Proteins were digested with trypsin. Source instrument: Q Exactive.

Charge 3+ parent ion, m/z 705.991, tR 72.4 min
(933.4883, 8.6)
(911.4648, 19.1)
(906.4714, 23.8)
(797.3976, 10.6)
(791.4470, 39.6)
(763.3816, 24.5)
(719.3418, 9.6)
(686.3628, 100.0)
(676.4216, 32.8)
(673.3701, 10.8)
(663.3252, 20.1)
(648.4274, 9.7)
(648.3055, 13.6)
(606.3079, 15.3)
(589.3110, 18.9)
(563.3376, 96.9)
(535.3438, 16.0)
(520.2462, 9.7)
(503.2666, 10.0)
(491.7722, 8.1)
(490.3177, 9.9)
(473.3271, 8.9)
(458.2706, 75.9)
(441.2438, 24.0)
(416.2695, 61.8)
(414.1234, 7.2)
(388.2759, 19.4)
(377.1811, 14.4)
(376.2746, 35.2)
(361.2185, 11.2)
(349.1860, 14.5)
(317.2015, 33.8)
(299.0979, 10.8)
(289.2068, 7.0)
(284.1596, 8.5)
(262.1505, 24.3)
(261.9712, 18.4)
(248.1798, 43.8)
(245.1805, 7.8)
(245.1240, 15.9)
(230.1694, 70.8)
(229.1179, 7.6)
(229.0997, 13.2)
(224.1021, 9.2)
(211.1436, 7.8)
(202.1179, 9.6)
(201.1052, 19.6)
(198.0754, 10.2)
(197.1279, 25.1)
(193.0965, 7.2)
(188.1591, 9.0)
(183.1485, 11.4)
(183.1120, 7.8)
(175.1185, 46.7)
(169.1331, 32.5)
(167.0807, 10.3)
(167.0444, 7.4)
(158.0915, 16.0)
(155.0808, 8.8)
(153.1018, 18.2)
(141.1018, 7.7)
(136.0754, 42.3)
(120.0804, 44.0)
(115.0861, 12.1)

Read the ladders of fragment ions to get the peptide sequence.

The 3+ precursor ion, m/z 705.991, has neutral mass 2114.951 Da.

y-ion series, C-terminus onward, starting at 19.018 (water plus a proton):
y1 175.1185: +156.1007 = R
y2 262.1505: +87.0320 = S
y3 361.2185: +99.0680 = V
y4 458.2706: +97.0521 = P
y5 589.3110: +131.0404 = M
y6 686.3628: +97.0518 = P
Going from the last y ion to the whole peptide (MH+): 1429.60 = a stretch of undetermined residues

Beginning at a proton (1.007), read the b ions from the N-terminus:
b1 317.2015: +316.1942 = S with the terminal +229.16
b2 416.2695: +99.0680 = V
b3 563.3376: +147.0681 = F
b4 676.4216: +113.0840 = L/I
b5 791.4470: +115.0254 = D
b6 906.4714: +115.0244 = D

Across the two ladders, b 906.4714 to the complement of y 686.3628: 524.13 = a stretch of undetermined residues

So far the sequence reads (tmt)-SVFLDD(524.13 Da)PMPVSR, with masses in place of the unread parts. L is written for L/I.

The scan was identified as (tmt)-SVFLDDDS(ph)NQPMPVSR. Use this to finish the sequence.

524.13: DS(ph)NQ, 524.127 by calculation
Total: 2114.955 Da calculated, 2114.951 Da from the precursor.

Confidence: near certain, 99%
Interpreted peaks:
imm. F	120.0804
y1-NH3	158.0915
int. PV-CO	169.1331
y1	175.1185
int. PV	197.1279
int. PM-CO	201.1052
int. PM	229.0997
int. LD	229.1179
tag ion	230.1694
y2-NH3	245.1240
y2	262.1505
int. PVS	284.1596
a1	289.2068
b1	317.2015
y3	361.2185
a2	388.2759
b2	416.2695
y4-NH3	441.2438
y4	458.2706
a3	535.3438
b3	563.3376
y5	589.3110
a4	648.4274
b4	676.4216
y6	686.3628
b5	791.4470
y7-NH3	797.3976
b6	906.4714